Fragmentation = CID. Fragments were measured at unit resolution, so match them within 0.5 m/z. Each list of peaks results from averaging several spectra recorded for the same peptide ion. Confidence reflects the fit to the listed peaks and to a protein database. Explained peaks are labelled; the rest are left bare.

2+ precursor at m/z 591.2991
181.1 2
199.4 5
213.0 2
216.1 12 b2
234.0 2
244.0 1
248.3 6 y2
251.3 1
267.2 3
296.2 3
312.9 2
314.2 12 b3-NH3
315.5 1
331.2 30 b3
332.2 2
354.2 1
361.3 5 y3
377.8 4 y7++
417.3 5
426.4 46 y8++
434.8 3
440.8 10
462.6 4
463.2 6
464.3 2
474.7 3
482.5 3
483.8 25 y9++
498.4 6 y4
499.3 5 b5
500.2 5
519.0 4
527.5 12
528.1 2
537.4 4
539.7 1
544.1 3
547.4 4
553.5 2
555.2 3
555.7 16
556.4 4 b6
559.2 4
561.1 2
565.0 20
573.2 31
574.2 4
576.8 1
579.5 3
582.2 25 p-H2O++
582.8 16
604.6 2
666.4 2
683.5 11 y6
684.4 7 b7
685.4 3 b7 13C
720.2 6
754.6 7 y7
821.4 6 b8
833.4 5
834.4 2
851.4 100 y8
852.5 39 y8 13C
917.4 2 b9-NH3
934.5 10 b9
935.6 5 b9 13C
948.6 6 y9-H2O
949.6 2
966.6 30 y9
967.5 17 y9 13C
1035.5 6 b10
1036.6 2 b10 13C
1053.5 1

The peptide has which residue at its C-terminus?
Lysine (K).

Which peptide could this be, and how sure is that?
{"SQDPAGQHLTK": 0.99}

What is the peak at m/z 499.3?
You are looking at b5 at m/z 499.3, which corresponds to the first 5 residues (SQDPA), charge 1+.

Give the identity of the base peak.
m/z 851.4 is identified as y8, representing the last 8 residues (PAGQHLTK), charge 1+.

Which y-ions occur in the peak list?
y2, y3, y4, y6, y7, y8 and y9.

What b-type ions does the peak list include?
b2, b3, b5, b6, b7, b8, b9 and b10.